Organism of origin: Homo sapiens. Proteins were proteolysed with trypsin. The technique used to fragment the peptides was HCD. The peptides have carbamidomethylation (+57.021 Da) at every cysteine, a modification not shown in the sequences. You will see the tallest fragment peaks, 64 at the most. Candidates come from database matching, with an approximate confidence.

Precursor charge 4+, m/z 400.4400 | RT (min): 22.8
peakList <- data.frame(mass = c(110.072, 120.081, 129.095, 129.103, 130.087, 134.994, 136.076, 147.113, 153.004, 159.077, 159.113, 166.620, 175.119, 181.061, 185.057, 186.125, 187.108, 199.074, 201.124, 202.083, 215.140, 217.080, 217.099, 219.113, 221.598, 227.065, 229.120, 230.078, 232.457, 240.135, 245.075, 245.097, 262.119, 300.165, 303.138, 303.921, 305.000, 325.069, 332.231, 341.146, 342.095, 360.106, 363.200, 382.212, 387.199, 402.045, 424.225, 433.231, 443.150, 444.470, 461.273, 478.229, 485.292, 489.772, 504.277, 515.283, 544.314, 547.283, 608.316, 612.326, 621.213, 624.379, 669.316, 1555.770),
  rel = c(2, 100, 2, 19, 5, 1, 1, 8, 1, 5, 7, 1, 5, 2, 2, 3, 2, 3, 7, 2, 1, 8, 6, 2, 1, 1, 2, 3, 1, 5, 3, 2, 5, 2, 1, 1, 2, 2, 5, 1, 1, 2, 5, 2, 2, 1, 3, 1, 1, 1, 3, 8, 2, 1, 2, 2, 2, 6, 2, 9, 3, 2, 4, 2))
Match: FNDEDIEKM[Oxidation]EGKK
Certainty: near certain, 99%
Chemical formula: C67H107N17O26S
Mass error: +0.9 ppm
Intensity explained: 65%
Backbone bonds with an ion: 8 of 12
Source protein: Ubiquitin carboxyl-terminal hydrolase 48 (USP48, Q86UV5)
Precursor neutral mass: 1597.731 Da
Residues the ladder does not order: F1-N2, D3-E4, E7-K8, G11-K12
Peak annotations: 147.11 y1; 332.23 y3; 166.62 y3^2; 461.27 y4; 608.32 y5; 433.23 y7^2; 489.77 y8^2; 547.28 y9^2; 669.32 y11^2; 262.12 b2; 621.21 b5; 129.10 y1-H2O; 130.09 y1-NH3; 544.31 y5-CH4SO; 424.23 y7-H2O^2; 515.28 y9-CH4SO^2; 245.10 b2-NH3; 186.13 int(GK); 201.12 int(DI-CO); 202.08 int(ND-CO); 227.07 int(DE-H2O); 229.12 int(DI); 230.08 int(ND); 245.08 int(DE); 342.10 int(DED-H2O); 360.11 int(DED); 120.08 imm F